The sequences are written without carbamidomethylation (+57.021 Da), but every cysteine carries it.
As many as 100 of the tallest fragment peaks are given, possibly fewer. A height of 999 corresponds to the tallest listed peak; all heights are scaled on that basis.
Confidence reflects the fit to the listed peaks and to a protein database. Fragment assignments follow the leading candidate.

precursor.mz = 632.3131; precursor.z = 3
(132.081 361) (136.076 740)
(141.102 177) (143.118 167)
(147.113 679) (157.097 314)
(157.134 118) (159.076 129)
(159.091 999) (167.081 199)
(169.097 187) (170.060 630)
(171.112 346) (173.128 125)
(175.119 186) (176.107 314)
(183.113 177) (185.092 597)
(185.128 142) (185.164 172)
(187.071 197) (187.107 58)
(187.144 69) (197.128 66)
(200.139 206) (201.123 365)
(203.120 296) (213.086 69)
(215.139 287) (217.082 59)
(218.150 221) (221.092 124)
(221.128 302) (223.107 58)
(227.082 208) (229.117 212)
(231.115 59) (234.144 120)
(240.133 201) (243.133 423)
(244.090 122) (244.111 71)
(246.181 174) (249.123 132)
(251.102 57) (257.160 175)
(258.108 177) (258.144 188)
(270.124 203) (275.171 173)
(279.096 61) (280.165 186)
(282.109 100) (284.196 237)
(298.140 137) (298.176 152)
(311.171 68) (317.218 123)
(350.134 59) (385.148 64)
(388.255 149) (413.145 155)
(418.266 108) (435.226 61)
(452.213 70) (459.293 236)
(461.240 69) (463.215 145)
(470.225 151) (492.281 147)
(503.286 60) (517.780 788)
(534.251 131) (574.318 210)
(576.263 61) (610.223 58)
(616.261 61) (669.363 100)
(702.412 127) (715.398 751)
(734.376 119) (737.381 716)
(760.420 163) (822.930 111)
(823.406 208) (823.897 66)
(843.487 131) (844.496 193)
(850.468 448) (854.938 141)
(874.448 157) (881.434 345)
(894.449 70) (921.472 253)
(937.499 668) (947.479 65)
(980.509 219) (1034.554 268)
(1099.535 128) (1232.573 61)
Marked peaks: 147.113 y1 +K | 246.181 y2 +V | 317.218 y3 +A | 418.266 y4 +T | 715.398 y7 +PAE | 843.487 y8 +K | 669.363 y12++ | 854.938 y16++ | 244.111 b2 +WG | 201.123 y4-NH3++ | 822.930 y16-CH4SO++ | 159.091 W immonium
Sequence: WGADQSFM(ox)LKPAETAVK [0.90]
Modifications: oxidation on M8; Formula: C85H131N21O26S; Precursor error: -6.3 ppm; Cleavages seen: 9 of 16; Protein match: Biotin carboxylation domain-containing protein (PANT1444_LOCUS3722, A0A7S0E5T0); Species: Phaeocystis antarctica; Measured neutral mass: 1893.917 Da

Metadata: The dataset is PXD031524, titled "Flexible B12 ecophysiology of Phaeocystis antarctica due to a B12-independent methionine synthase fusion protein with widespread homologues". organism=Phaeocystis antarctica. Digestion was done with trypsin. Instrument | Q Exactive.